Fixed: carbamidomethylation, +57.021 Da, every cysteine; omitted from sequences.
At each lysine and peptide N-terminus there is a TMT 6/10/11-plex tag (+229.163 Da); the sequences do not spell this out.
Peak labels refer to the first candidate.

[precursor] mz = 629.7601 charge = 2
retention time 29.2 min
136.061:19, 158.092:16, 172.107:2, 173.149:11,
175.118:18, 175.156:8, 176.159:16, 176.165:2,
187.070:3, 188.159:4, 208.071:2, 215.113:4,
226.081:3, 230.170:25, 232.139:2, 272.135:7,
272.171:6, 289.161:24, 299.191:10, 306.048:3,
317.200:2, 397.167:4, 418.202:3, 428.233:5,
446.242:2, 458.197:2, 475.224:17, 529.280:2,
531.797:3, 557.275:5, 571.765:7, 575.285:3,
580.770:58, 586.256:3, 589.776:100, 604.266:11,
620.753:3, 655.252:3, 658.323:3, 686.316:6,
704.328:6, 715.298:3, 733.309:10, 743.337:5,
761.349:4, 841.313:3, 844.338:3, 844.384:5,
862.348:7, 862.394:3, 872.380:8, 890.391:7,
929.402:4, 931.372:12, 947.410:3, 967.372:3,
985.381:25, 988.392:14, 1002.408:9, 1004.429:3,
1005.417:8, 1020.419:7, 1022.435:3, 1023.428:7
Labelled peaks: y1-NH3 158.09; y1 175.12; y2-NH3 215.11; whole tag 230.17; y2 232.14; y3-NH3 272.14; y3 289.16; b1 397.17; y4 418.20; b2-H3PO4 428.23; y5-NH3 458.20; y5 475.22; b3-H3PO4 557.28; p-H3PO4++ 580.77; y6-H2O 586.26; y6 604.27; p-H2O++ 620.75; b3 655.25; b4-H3PO4 686.32; y7-H2O 715.30; y7 733.31; b5-H3PO4 743.34; b5 841.31; y8-H2O 844.34; y8 862.35; b6-H3PO4 872.38; b7-H3PO4 929.40
Best hit: S[Phospho]EEEGEGGR
Confidence: 99%
Molecular formula: C43[13C]4H77N13[15N]O24P | Calculated monoisotopic mass: 1257.5077 Da | Precursor mass error: -1.7 ppm | Intensity explained: 44% | Backbone bonds with an ion: 8 of 8 | Protein match: Histone deacetylase 1 (HDAC1, Q13547) | Protein positions: 423-431 | Taxon: Homo sapiens | Measured neutral mass: 1257.506 Da

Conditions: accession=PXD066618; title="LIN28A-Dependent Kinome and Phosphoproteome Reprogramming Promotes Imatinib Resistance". The biological source of the sample is Homo sapiens. The study compares the proteome and phosphoproteome of the K562 chronic myeloid leukemia cell line with an imatinib-resistant derivative (ImR), cultured with or without imatinib, to find mediators of tyrosine kinase inhibitor resistance. Further TMT plexes compare ImR cells with LIN28A shRNA knockdown against scrambled control, and K562 cells overexpressing LIN28A against empty vector. Each run is a high-pH fraction of one multiplexed TMT-11plex pool, so conditions are mixed within each run. The sample: material: cells; medium: IMDM with GlutaMAX and 10% fetal bovine serum; extract: pSer/pThr phosphopeptides (Ti4+-IMAC). The digestion used trypsin. Instrument and fragmentation method: Q Exactive Plus, HCD.